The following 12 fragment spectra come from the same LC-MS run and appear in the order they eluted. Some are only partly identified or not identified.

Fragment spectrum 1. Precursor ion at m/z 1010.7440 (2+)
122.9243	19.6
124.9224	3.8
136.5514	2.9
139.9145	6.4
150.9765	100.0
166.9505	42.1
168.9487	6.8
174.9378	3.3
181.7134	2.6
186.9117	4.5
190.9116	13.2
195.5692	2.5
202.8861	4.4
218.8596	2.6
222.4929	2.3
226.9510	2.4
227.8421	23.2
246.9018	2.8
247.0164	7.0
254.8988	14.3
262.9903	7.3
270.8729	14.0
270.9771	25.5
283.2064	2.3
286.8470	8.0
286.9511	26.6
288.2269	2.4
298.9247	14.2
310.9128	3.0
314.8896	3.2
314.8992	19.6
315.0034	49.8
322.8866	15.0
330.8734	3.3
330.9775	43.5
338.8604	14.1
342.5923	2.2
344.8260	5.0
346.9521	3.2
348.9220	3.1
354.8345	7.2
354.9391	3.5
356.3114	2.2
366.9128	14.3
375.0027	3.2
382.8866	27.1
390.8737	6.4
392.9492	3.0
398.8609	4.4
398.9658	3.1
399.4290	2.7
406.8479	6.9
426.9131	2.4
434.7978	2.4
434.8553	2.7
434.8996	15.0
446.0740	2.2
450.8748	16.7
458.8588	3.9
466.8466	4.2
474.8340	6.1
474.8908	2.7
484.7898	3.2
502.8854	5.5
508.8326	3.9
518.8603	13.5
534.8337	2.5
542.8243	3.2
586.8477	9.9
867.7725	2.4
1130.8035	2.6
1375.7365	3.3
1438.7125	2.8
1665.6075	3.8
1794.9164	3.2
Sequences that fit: no peptide assigned

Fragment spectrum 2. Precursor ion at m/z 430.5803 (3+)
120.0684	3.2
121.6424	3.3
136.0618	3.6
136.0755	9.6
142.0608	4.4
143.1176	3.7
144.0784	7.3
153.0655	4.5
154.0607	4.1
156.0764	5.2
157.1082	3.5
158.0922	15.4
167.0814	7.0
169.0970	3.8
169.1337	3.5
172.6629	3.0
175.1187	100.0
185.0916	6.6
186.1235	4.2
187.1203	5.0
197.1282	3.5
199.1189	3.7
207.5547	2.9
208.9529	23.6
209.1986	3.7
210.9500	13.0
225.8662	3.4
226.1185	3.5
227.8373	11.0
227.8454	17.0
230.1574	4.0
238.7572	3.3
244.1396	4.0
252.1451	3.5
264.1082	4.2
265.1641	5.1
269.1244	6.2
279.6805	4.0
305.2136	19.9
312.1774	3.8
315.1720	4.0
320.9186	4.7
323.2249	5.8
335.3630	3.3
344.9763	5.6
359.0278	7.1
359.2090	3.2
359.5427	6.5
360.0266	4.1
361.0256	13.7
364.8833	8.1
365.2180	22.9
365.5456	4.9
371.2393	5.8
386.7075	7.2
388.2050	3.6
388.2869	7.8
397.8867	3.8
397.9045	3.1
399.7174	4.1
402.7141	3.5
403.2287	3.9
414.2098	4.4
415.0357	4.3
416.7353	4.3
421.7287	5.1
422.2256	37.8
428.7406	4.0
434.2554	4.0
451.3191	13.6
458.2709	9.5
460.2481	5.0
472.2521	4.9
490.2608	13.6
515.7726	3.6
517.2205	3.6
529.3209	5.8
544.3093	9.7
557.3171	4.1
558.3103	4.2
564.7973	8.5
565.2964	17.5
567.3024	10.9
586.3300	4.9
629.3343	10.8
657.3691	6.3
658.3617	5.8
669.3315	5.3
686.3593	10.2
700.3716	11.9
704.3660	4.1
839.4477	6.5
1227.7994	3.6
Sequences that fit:
1. (tmtpro)-ENQRSPVR (confidence 0.30)
Explained peaks:
  157.1082 y1-H2O
  158.0922 y1-NH3
  175.1187 y1
  186.1235 y3 2+
  305.2136 whole tag
  371.2393 y3
  416.7353 b4 2+
  428.7406 y7 2+
  434.2554 b1
  458.2709 y4
  460.2481 b5 2+
  558.3103 b7 2+
  839.4477 y7-NH3

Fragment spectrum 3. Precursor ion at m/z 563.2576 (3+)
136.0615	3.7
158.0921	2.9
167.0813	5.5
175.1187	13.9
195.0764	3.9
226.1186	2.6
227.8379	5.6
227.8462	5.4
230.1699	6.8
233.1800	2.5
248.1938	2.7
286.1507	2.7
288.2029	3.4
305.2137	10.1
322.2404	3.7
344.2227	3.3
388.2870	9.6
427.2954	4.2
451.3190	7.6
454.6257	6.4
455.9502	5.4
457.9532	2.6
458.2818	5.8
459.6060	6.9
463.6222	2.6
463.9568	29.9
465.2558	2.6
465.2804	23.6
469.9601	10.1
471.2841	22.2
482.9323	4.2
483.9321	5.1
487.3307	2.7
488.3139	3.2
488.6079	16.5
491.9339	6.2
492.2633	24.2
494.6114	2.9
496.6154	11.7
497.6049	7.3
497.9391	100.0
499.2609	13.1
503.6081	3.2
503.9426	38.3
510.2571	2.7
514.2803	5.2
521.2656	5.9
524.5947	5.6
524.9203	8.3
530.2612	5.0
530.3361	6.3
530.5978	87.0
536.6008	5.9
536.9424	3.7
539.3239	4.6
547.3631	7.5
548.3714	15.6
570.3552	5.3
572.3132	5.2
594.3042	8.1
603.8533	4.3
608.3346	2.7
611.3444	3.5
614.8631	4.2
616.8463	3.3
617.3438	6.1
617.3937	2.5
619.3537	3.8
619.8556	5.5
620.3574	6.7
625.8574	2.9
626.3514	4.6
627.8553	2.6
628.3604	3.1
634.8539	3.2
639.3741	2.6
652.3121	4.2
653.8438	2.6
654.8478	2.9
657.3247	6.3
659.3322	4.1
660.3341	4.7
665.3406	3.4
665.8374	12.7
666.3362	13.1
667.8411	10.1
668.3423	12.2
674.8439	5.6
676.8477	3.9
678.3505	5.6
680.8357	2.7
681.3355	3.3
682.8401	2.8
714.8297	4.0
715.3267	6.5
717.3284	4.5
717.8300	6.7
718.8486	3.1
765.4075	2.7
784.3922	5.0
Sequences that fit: unassigned

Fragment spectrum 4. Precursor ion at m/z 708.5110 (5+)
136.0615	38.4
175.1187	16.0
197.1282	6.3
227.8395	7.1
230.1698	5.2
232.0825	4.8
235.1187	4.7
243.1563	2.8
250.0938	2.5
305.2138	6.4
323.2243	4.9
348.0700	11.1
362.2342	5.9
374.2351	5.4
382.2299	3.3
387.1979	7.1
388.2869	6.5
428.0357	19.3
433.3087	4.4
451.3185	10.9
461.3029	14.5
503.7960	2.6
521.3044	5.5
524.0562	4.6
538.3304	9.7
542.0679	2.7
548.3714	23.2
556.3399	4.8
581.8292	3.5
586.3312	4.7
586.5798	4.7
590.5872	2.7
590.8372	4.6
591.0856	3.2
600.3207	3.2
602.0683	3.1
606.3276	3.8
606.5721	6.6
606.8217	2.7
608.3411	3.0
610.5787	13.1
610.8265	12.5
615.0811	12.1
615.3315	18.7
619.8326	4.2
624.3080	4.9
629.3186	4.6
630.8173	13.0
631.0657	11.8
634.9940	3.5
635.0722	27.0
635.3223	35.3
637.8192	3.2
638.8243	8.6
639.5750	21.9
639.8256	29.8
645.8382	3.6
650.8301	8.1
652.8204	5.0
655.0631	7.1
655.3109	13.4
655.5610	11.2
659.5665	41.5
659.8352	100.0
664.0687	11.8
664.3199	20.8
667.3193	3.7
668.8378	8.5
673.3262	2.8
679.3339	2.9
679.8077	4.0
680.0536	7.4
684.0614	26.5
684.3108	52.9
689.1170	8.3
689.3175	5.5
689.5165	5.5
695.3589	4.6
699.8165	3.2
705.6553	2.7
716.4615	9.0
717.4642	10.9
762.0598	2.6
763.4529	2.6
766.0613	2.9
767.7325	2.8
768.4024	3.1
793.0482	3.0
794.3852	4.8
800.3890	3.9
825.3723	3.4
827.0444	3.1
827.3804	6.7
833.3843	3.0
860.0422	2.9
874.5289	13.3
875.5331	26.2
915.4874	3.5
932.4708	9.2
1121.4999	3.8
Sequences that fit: no reliable match

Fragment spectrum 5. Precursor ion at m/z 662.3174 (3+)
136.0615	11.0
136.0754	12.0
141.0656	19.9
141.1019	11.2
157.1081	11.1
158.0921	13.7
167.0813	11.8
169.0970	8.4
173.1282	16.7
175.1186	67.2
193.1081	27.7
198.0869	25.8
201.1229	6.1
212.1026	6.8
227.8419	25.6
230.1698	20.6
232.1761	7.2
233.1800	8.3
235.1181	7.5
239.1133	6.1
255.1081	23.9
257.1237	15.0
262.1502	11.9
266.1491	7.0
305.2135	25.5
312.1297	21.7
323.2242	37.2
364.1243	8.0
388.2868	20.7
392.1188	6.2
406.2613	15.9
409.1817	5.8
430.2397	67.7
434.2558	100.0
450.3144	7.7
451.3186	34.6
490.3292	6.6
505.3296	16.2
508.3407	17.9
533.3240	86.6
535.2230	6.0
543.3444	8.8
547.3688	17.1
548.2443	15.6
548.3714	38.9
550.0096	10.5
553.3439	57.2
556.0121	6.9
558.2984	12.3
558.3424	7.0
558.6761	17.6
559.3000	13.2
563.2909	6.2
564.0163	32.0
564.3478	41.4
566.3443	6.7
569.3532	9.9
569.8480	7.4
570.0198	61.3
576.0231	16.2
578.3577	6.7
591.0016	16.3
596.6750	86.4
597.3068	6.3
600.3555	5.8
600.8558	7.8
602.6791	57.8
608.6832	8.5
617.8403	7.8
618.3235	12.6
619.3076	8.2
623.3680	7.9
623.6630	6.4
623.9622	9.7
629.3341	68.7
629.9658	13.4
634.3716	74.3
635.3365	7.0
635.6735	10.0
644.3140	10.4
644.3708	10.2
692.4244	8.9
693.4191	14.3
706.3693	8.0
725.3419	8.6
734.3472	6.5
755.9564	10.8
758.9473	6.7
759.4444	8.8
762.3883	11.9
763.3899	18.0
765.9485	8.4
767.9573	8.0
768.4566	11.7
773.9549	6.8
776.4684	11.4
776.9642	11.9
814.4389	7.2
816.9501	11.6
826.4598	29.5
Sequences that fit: no confident match

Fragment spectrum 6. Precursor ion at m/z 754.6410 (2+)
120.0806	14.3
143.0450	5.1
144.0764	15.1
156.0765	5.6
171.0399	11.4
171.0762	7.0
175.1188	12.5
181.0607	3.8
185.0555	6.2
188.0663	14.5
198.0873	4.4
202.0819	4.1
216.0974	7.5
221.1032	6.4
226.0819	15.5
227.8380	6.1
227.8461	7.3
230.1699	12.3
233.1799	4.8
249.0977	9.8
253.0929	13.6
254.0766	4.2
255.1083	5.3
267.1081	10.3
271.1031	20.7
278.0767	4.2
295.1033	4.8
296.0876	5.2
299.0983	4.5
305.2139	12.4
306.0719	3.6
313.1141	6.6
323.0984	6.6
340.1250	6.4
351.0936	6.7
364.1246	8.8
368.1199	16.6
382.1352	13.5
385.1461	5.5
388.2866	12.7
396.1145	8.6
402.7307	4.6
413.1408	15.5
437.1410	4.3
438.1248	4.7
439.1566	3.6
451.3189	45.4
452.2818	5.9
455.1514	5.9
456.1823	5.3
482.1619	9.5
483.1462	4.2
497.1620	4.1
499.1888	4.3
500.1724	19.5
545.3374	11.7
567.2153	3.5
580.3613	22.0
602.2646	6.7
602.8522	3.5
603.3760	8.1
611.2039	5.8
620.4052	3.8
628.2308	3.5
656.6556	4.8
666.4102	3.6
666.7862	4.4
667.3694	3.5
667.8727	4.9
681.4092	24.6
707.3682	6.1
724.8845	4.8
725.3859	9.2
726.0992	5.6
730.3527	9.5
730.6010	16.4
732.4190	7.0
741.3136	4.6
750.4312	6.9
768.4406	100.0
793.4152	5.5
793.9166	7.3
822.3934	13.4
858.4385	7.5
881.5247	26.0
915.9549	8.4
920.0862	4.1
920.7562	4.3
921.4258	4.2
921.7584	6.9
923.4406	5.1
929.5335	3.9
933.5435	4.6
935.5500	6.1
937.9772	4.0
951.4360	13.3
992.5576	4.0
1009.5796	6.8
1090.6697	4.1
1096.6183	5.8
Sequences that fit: no peptide assigned

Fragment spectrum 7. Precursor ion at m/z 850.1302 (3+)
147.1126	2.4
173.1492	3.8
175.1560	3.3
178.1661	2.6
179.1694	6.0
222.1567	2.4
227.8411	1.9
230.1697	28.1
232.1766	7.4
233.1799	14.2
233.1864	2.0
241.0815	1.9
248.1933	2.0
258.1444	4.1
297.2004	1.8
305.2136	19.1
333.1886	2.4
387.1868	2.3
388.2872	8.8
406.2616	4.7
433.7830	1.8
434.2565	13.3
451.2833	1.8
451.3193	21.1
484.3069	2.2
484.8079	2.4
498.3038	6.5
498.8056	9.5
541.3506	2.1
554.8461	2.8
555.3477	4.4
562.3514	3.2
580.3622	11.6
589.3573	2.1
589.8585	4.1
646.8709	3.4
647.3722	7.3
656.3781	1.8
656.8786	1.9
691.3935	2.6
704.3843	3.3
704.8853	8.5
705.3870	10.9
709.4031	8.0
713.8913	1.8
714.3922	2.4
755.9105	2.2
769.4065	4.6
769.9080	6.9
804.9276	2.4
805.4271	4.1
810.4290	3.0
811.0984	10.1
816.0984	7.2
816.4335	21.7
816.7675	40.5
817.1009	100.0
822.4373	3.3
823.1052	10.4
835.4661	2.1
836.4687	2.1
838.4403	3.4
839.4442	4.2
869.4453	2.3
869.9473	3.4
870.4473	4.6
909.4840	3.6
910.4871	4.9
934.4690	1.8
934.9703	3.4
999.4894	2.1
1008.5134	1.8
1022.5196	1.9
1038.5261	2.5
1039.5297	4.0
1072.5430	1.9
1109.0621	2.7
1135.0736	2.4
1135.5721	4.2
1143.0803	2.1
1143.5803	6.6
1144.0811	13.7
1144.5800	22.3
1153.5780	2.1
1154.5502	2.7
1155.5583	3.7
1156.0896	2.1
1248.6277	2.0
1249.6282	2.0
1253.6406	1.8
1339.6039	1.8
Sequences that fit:
1. (tmtpro)-TVWLGC(cam)PEK(tmtpro)C(cam)EEK(tmtpro) (confidence 0.80)
Explained peaks:
  305.2136 whole tag
  406.2616 b1
  451.3193 y1
  562.3514 y2-H2O
  580.3622 y2
  691.3935 y3-H2O
  709.4031 y3
  755.9105 y7-NH3 2+
  1022.5196 y11 2+

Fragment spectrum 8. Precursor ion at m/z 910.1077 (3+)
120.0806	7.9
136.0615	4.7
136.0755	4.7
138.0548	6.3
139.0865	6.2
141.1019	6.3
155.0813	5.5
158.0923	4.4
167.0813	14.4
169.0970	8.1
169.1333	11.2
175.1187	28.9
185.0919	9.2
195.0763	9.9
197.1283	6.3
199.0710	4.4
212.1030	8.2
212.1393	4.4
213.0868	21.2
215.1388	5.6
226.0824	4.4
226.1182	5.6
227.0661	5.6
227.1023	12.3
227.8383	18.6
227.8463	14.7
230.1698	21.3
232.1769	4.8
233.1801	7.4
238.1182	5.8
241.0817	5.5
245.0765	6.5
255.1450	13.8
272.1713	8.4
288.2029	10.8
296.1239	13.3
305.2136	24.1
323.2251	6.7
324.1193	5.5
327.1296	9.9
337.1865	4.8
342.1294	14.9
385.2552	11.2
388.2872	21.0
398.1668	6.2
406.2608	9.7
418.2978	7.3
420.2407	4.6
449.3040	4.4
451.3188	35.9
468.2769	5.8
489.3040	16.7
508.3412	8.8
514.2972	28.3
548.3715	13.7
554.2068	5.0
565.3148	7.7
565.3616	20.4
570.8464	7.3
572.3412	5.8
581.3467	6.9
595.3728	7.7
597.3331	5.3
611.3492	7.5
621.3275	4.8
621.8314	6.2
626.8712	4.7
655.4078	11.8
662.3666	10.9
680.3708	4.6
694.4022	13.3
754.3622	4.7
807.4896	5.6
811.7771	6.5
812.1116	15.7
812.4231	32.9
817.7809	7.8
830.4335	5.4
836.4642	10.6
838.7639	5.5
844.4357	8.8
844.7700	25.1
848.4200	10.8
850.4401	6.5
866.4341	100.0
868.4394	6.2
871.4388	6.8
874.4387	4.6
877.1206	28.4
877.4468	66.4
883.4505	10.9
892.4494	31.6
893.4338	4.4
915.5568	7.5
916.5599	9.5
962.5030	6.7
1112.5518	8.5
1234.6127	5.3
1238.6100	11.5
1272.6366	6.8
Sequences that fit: not identified

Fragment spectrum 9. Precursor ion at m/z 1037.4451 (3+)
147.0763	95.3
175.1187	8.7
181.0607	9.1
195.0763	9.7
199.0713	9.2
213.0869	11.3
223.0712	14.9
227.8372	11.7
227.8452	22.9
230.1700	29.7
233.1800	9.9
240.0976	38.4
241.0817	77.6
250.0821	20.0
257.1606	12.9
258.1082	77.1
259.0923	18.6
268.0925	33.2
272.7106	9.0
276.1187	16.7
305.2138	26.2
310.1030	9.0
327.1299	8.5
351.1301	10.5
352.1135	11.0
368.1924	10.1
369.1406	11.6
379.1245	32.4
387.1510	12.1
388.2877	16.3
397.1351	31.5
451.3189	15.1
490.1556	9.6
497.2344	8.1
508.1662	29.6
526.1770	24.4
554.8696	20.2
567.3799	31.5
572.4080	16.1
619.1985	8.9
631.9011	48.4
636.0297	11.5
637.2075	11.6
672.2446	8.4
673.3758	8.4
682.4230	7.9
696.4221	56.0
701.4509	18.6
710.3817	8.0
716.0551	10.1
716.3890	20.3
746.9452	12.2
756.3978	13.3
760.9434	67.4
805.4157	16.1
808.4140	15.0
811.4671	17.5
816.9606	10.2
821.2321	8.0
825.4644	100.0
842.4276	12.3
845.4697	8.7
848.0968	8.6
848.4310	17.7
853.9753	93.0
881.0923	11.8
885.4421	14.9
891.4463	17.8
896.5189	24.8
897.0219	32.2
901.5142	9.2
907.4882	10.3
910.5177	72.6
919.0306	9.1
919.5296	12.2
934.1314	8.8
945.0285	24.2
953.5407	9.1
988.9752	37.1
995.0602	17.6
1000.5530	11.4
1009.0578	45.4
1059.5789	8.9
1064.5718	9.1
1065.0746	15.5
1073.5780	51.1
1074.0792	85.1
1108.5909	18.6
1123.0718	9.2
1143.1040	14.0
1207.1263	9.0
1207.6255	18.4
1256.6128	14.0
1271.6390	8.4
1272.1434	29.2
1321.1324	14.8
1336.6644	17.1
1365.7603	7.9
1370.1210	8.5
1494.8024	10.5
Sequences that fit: no peptide assigned

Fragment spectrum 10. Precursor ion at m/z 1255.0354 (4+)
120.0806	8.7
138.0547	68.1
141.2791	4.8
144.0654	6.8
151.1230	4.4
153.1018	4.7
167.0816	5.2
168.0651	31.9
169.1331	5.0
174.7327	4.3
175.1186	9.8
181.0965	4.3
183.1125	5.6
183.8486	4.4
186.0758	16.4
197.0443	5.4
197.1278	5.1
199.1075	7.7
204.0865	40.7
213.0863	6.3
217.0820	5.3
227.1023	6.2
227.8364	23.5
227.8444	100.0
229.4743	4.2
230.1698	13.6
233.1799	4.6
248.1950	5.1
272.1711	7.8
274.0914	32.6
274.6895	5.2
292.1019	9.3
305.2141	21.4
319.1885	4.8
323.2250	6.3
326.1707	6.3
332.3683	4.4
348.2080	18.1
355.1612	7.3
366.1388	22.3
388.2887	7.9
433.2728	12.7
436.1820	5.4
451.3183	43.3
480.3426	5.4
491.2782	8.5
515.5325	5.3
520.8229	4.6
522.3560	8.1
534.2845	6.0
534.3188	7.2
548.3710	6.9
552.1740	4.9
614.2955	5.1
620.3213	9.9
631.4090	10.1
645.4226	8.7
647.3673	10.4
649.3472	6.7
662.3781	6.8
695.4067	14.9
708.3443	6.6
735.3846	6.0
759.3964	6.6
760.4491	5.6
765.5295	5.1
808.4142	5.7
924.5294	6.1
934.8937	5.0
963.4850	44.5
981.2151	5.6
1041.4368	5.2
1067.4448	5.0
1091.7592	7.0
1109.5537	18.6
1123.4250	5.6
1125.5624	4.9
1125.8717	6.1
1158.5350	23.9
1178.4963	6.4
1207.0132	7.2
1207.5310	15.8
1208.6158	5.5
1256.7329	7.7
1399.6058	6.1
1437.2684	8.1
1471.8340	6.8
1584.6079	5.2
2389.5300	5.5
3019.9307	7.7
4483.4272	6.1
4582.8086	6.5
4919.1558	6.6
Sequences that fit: none found

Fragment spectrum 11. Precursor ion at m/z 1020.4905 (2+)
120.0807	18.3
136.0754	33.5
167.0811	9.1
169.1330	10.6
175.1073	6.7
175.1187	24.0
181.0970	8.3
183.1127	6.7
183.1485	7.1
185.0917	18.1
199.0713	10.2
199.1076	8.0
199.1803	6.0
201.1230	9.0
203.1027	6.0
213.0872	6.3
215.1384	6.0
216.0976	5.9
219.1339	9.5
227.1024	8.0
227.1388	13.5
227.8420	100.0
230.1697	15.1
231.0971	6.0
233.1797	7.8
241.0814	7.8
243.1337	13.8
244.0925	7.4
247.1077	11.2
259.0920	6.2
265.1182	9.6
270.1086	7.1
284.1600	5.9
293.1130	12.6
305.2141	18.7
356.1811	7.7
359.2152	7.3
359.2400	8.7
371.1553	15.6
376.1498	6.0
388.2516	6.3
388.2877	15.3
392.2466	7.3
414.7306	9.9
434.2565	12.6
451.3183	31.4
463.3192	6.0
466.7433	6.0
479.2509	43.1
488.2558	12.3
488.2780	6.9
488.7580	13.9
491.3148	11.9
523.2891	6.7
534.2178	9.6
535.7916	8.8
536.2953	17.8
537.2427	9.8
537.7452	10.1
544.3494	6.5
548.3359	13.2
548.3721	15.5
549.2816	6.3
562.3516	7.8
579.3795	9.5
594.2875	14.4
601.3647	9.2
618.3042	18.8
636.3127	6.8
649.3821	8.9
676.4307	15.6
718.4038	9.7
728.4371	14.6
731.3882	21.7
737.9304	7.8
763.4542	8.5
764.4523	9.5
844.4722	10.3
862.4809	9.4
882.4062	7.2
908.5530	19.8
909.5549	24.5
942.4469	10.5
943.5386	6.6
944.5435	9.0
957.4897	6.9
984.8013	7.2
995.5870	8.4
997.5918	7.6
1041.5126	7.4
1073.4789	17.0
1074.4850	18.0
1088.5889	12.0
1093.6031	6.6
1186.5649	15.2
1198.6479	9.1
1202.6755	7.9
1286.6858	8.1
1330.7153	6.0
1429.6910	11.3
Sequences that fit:
1. (tmtpro)-SVGTS(ph)QELLEYETTV (confidence 0.90)
Calculated mass: 2038.9672 Da
Mass error: -0.4 ppm
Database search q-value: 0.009
Source protein: XK-related protein 7 (XKR7, Q5GH72)
Explained peaks:
  136.0754 Y immonium
  201.1230 y2-H2O
  219.1339 y2
  305.2141 whole tag
  392.2466 b1
  463.3192 a2
  491.3148 b2
  548.3359 b3
  649.3821 b4
  718.4038 b5-H3PO4
  1073.4789 b7
  1074.4850 b7 M+1
  1088.5889 b8-H3PO4
  1186.5649 b8
  1330.7153 b10-H3PO4

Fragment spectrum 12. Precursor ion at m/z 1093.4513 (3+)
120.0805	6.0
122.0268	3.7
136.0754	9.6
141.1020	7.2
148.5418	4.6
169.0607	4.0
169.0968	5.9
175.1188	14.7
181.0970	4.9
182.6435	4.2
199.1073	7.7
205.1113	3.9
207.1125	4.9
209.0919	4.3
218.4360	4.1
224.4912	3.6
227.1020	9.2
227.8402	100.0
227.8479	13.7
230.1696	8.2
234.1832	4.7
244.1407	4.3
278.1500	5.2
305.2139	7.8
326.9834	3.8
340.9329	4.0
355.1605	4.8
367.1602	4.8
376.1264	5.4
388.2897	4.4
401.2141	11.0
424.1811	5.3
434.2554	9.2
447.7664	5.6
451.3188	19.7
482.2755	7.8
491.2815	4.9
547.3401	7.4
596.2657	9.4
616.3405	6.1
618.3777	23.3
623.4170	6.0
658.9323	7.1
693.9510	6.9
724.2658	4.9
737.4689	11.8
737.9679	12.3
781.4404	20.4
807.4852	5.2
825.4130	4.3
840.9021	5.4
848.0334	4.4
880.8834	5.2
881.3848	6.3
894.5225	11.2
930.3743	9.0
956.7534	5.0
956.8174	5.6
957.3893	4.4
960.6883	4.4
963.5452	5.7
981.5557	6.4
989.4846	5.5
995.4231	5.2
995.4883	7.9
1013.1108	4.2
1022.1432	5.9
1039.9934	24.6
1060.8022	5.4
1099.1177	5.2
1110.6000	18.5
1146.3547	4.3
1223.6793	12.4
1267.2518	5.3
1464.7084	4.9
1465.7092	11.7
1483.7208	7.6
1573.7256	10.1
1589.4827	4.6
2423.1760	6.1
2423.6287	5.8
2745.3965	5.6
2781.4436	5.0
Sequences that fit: no confident match

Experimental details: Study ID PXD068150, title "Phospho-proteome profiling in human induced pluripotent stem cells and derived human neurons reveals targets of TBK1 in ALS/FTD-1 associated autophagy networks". Organism(s): Homo sapiens. The study identifies TBK1 phosphorylation targets linked to ALS/FTD by comparing isogenic induced pluripotent stem cell lines with different TBK1 genotypes, both as proliferating stem cells and as induced excitatory neurons. Samples were multiplexed with TMTpro 18-plex labels and analysed by phosphoproteomics normalised to protein abundance. Conditions of this sample: method: TMTpro 18-plex, Orbitrap HCD MS2. Protease used: trypsin. Note that fragmentation was by HCD.